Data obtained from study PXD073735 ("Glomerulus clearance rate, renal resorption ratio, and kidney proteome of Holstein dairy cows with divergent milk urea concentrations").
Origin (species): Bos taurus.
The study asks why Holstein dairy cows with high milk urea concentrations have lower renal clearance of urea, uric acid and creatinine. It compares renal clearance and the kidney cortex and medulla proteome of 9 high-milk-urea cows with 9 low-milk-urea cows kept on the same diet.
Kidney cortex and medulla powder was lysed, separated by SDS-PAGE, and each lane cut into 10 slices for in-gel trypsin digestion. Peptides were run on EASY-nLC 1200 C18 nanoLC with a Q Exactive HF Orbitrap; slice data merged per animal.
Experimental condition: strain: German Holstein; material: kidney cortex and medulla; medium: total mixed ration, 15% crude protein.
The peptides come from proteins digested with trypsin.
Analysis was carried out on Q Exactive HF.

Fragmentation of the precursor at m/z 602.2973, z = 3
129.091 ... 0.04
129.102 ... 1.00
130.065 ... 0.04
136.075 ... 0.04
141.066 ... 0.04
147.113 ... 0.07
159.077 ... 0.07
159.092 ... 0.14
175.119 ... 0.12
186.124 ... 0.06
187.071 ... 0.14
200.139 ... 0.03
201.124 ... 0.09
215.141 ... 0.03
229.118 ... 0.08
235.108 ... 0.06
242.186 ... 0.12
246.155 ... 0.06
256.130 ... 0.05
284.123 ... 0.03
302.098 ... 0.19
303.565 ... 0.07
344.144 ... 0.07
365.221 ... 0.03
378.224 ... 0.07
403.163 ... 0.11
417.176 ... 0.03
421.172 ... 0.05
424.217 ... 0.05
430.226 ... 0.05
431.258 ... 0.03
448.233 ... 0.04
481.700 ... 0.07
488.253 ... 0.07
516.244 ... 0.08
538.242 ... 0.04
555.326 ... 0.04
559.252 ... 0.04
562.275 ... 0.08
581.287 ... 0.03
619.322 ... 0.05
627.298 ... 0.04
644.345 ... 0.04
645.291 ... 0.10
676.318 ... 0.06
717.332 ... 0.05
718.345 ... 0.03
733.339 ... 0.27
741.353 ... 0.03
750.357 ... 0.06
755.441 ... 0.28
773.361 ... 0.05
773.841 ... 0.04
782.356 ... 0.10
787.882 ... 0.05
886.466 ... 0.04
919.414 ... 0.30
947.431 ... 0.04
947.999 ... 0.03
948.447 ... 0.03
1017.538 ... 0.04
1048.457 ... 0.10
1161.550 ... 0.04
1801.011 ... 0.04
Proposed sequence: LKPGTM[+15.9949]IEWGNNW[+15.9949]AR
Confidence in the match: 80%
Could also be: LKP[+15.9949]GTMIEWGNNW[+15.9949]AR, 5%
Positional isomers that this scan does not fully resolve.
Measured neutral mass: 1803.870 Da
Assigned peaks (top candidate):
y(1)	175.119
y(2)	246.155
y(3)	448.233
y(4)	562.275
y(5)	676.318
y(6)	733.339
y(7)	919.414
y(8)	1048.457
y(9)	1161.550
y(13)++	782.356
b(2)	242.186
b(6)	644.345
b(8)	886.466
y(13)-CH4SO++	750.357
y(13)-H2O++	773.361
y(13)-NH3++	773.841
internal PGT	256.130
internal PGTM[+15.9949]	403.163
internal PGTM[+15.9949]IE	645.291
Imm-W	159.092